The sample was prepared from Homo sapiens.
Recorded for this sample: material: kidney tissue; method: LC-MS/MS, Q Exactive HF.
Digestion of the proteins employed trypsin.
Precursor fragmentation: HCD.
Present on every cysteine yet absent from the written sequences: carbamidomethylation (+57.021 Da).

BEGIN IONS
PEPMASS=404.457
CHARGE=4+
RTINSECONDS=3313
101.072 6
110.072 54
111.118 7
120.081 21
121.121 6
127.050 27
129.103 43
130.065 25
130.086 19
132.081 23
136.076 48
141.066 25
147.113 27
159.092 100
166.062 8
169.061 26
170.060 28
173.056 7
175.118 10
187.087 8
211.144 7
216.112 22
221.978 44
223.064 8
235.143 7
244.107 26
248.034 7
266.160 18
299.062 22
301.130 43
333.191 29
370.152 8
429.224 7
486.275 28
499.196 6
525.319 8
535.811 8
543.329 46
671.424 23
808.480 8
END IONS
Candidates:
1) EGDGWVYHKPLWK (secure, 99%)
Mods: none | Elemental formula: C78H107N19O19 | Bonds covered: 7 of 12 | Protein match: Oxysterol-binding protein-related protein 11 (OSBPL11, Q9BXB4) | Residues: 726-738 | Organism: Homo sapiens | Observed mass: 1613.799 Da | Order not shown by the fragments: E1-W5, P10-L11
Identified fragments: 147.11 (y1), 333.19 (y2), 543.33 (y4), 671.42 (y5), 808.48 (y6), 486.28 (y7^2), 535.81 (y8^2), 129.10 (y1-H2O), 130.09 (y1-NH3), 525.32 (y4-H2O), 169.06 (b2-H2O), 173.06 (GD internal), 211.14 (PL internal), 216.11 (GW-CO internal), 244.11 (GW internal), 266.16 (HK internal), 301.13 (YH internal), 429.22 (YHK internal), 110.07 (imm. H), 136.08 (imm. Y), 159.09 (imm. W)